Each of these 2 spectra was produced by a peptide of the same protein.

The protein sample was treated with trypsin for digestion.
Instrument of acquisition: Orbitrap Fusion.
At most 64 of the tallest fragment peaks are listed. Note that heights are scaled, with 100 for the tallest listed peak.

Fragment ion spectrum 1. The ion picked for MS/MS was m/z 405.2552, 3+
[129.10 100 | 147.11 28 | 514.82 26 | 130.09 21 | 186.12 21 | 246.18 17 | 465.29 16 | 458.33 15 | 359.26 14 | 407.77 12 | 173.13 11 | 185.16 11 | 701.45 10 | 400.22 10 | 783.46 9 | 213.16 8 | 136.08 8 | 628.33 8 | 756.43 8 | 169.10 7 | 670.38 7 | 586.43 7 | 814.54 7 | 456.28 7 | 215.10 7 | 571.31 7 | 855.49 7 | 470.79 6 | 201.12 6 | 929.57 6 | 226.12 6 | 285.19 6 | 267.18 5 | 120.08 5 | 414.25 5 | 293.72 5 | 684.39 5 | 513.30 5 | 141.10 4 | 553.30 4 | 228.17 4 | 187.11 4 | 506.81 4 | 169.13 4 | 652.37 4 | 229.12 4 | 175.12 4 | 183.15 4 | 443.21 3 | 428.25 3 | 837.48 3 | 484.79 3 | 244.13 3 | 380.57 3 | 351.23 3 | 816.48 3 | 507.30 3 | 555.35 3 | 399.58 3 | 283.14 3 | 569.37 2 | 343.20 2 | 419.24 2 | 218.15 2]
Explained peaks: 129.10 [y(1)-H2O]; 130.09 [y(1)-NH3]; 147.11 [y(1)]; 169.10 [b(2)-NH3]; 185.16 [int VI-CO]; 186.12 [b(2)]; 187.11 [int VD-CO]; 201.12 [int DL-CO]; 213.16 [int VI]; 215.10 [int VD]; 228.17 [y(2)-H2O]; 229.12 [int DL]; 244.13 [int DK]; 246.18 [y(2)]; 267.18 [b(3)-H2O]; 285.19 [b(3)]; 293.72 [y(5)^2+]; 343.20 [int KVD]; 351.23 [y(6)^2+]; 359.26 [y(3)]; 399.58 [precursor-NH3^3+]; 400.22 [b(4)]; 407.77 [y(7)^2+]; 419.24 [b(8)-H2O^2+]; 428.25 [b(8)^2+]; 443.21 [int VDLD]; 456.28 [y(8)-H2O^2+]; 458.33 [y(4)]; 465.29 [y(8)^2+]; 484.79 [b(9)^2+]; 513.30 [b(5)]; 514.82 [y(9)^2+]; 586.43 [y(5)]; 628.33 [b(6)]; 701.45 [y(6)]; 756.43 [b(7)]; 814.54 [y(7)]; 837.48 [b(8)-H2O]; 855.49 [b(8)]; 929.57 [y(8)]
Proposed sequence: GKVDLDKVIVK
Assignment confidence: 99%

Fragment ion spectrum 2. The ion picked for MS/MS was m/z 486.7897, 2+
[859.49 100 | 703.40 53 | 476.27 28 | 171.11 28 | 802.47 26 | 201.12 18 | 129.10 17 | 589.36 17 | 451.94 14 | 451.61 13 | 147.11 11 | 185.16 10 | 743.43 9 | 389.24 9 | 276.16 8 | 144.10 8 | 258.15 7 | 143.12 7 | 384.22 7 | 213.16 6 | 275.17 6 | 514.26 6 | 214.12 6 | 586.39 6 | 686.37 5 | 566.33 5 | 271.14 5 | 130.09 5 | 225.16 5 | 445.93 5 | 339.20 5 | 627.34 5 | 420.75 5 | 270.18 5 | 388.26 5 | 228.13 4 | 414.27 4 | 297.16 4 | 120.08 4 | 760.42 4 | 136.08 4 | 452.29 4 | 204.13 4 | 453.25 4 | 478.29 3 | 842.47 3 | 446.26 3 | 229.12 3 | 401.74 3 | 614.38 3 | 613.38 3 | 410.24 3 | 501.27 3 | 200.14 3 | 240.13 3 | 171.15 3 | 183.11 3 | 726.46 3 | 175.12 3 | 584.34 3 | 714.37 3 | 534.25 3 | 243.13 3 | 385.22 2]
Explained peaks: 129.10 [y(1)-H2O]; 130.09 [y(1)-NH3]; 143.12 [a(2)]; 147.11 [y(1)]; 171.11 [b(2)]; 183.11 [int LS-H2O]; 200.14 [int NL-CO]; 201.12 [int LS]; 214.12 [int VN]; 228.13 [int NL]; 243.13 [int IE]; 258.15 [y(2)-H2O]; 270.18 [b(3)]; 271.14 [int GVN]; 276.16 [y(2)]; 384.22 [b(4)]; 389.24 [y(3)]; 401.74 [y(7)^2+]; 476.27 [y(4)]; 566.33 [b(6)-H2O]; 584.34 [b(6)]; 589.36 [y(5)]; 686.37 [y(6)-NH3]; 703.40 [y(6)]; 802.47 [y(7)]; 842.47 [y(8)-NH3]; 859.49 [y(8)]
Proposed sequence: IGVNLSIEK
Assignment confidence: 99%

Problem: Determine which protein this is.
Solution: ABC transporter, substrate-binding protein, family 5 (CLOSTASPAR_00787, C0CUY6, [Clostridium] asparagiforme).

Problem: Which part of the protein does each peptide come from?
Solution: GKVDLDKVIVK (262-272), IGVNLSIEK (427-435).

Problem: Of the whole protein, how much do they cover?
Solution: The peptides include 20 of the 555 residues of the protein (4%).